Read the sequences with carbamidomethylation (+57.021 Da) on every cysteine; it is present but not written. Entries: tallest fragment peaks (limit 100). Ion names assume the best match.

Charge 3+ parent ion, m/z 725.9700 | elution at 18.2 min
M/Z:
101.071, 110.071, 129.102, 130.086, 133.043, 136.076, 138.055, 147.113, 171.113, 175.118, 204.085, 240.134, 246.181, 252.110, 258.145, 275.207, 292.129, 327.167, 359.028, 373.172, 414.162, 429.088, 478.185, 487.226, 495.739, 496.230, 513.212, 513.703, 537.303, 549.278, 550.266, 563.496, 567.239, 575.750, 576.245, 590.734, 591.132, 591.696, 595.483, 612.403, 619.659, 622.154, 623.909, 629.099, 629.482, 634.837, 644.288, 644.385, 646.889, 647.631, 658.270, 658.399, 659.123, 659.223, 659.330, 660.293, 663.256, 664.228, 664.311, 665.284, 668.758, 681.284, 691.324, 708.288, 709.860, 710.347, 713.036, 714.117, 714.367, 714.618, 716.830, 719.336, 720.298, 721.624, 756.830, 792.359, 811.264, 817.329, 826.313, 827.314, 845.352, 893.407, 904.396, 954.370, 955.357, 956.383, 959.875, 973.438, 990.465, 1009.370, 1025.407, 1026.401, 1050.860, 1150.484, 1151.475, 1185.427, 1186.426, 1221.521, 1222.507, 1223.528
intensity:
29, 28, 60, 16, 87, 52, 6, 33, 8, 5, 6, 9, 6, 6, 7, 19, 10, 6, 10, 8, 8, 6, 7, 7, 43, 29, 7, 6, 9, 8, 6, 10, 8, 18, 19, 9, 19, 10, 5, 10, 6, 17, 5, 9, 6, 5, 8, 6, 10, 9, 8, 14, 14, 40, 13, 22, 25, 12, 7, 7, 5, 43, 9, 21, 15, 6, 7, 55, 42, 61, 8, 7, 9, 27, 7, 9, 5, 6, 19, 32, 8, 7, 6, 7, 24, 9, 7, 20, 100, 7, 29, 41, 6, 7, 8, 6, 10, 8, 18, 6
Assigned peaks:
- y1 +K, 147.113
- y2 +K, 275.207
- y4 +CN, 549.278
- y5 +D, 664.311
- y6 +Q, 792.359
- y7 +T, 893.407
- y8 +P, 990.465
- y8²⁺, 495.739
- y9 +C, 1150.484
- y9²⁺, 575.750
- y10 +A, 1221.521
- y12²⁺ +YQ, 756.830
- y15²⁺ +N(deam)CM, 959.875
- b2 +KE, 258.145
- b3 +N(deam), 373.172
- b6 +CMY, 827.314
- b6²⁺, 414.162
- b7 +Q, 955.357
- b7²⁺, 478.185
- b8 +A, 1026.401
- b8²⁺, 513.703
- b9 +C, 1186.426
- y1-H2O, 129.102
- y1-NH3, 130.086
- y8-NH3, 973.438
- y8-NH3²⁺, 487.226
- y9-NH3²⁺, 567.239
- b2-H2O, 240.134
- b8-NH3, 1009.370
- parent-NH3³⁺, 720.298
- PTQ internal, 327.167
- immonium Q, 101.071
- immonium C(cam), 133.043
- immonium Y, 136.076
ID: KEN(deam)CMYQACPTQDCNKK - more likely than not, 75%; alternatively KENCMYQ(deam)ACPTQDCNKK - less likely, 20%
Protein match: Replication protein A 70 kDa DNA-binding subunit (RPA1, P27694)
Residues: 473-489
Organism: Homo sapiens
Measured neutral mass: 2174.888 Da

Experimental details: Source organism: Homo sapiens. The study examines how the apoptosis signal-regulating kinase (ASK1, ASK2, ASK3) signalosome assembles and what its stoichiometry is in human cells under stress from the lipid electrophile 4-hydroxynonenal (HNE). Tagged and endogenous ASK proteins were immunoprecipitated from cells treated with HNE or ethanol vehicle, with control pull-downs and ASK1 siRNA knockdown, then analysed by targeted mass spectrometry with calibration curves. Complexes were also separated by size exclusion chromatography. The peptides come from proteins digested with trypsin. Fragmentation = HCD.